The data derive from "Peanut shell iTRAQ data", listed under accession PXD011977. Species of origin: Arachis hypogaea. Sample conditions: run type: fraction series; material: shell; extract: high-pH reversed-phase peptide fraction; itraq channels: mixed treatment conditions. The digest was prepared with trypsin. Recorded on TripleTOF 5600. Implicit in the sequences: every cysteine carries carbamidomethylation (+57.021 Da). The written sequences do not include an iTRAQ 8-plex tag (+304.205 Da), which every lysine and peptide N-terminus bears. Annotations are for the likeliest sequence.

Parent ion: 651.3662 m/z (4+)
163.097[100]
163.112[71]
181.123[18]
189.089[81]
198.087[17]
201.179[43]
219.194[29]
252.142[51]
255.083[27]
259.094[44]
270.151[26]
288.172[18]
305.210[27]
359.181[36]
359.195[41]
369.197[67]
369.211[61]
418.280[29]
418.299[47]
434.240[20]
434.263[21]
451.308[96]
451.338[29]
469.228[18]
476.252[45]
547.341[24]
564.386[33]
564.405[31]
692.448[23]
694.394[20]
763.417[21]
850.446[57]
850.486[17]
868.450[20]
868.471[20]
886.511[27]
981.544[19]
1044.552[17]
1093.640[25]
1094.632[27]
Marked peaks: [(564.41, "y2 +LK"), (692.45, "y3 +Q"), (434.26, "b1 +E"), (547.34, "b2 +L"), (868.47, "b5 +FSS"), (981.54, "b6 +I"), (1094.63, "b7 +L"), (763.42, "b4-H2O"), (850.45, "b5-H2O"), (305.21, "whole tag")]
Best hit: ELFSSILLAGGTASMQQLK
ID confidence: fairly confident
PTMs: only the fixed ones | Chemical formula: C102[13C]14H196N28[15N]2O34S | Calculated monoisotopic mass: 2601.4661 Da | Backbone bonds with an ion: 7 of 18 | Order taken from the database: F3-S5, L8-Q16, L18-K19